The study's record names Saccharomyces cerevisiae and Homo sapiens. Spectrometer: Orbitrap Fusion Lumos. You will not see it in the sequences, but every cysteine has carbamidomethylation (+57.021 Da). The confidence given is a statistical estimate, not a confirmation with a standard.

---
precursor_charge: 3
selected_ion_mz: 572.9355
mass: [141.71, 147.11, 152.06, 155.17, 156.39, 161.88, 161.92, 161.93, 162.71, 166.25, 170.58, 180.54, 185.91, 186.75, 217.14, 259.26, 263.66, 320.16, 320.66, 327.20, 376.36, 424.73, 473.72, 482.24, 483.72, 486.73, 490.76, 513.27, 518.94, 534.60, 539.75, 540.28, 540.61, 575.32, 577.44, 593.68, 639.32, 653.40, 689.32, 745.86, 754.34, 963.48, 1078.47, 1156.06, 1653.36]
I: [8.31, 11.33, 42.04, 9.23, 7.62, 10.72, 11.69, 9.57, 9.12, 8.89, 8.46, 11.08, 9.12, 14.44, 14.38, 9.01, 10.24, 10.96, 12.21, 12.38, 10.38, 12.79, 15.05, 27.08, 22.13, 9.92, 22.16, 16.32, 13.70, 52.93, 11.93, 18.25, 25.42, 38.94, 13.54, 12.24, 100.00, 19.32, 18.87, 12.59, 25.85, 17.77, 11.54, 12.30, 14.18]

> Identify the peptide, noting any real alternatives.
KIKVDS(+79.97)PDDPFM(+15.99)TK (firm, 99%)

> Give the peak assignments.
639.32 -> y(5) | 575.32 -> y(5)-CH4SO | 482.24 -> b(8)++ | 754.34 -> y(6) | 540.61 -> precursor-H3PO4+++ 13C | 490.76 -> b(9)-H3PO4++ | 483.72 -> y(8)++ | 653.40 -> b(6)-H3PO4 | 689.32 -> y(12)-H3PO4++ | 540.28 -> precursor-H3PO4+++ | 963.48 -> b(8) | 473.72 -> b(8)-NH3++ | 424.73 -> b(7)++ | 745.86 -> y(13)-H3PO4++ | 327.20 -> b(6)-H3PO4++ | 539.75 -> b(9)++ | 1078.47 -> b(9) | 147.11 -> y(1) | 320.16 -> y(5)++

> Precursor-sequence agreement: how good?
The error is +0.3 ppm, given a calculated m/z of 572.9353.

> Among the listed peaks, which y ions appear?
y1, y5, y6 and y8.

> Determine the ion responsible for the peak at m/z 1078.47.
The peak at m/z 1078.47 is assigned to b(9), which represents the first 9 residues (KIKVDSPDD), charge 1+.

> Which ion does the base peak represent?
That peak, m/z 639.32, is y(5): the last 5 residues (PFMTK), charge 1+.